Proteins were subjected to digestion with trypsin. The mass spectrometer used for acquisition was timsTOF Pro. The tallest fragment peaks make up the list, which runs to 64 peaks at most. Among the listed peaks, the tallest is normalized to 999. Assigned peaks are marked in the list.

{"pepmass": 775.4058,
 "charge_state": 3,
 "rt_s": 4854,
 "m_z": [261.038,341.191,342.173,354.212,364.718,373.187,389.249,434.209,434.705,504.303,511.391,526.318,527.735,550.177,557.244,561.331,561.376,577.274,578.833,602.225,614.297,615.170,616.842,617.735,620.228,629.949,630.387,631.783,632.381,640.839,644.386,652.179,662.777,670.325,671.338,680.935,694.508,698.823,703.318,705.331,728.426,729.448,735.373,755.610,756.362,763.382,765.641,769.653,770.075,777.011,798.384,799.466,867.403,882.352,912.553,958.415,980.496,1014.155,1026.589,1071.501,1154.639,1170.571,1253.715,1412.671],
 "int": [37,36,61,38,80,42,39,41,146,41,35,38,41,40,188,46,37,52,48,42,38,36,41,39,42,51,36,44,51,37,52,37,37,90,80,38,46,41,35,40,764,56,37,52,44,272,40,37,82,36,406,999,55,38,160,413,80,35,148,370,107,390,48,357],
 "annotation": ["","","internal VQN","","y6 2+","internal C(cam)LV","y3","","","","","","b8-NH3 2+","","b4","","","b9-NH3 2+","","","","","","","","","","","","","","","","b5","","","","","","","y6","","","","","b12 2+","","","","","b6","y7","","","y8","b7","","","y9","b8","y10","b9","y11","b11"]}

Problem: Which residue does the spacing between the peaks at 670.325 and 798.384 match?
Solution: A gap of 128.059 fits glutamine (Q), residue mass 128.059.

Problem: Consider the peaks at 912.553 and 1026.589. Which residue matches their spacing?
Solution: They sit 114.036 apart, and that matches asparagine (N) (residue mass 114.043).

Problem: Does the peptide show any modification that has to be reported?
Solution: Yes, the peptide is modified: carbamidomethylation on C7.

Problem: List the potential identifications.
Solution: HQYQLQC(cam)LVQNIAPIETLR (99%)

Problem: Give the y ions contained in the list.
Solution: y3, y6, y7, y8, y9, y10 and y11.

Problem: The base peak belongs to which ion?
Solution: Peak m/z 799.466 -> y7: the last 7 residues (APIETLR), charge 1+.

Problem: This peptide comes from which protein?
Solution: Vascular cell adhesion protein 1-like isoform X1 (LOC106595424, A0ABM3CJ42, Salmo salar), residues 123 to 141.

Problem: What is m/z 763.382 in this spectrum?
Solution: At m/z 763.382: b12 2+, corresponding to the first 12 residues (HQYQLQCLVQNI), charge 2+.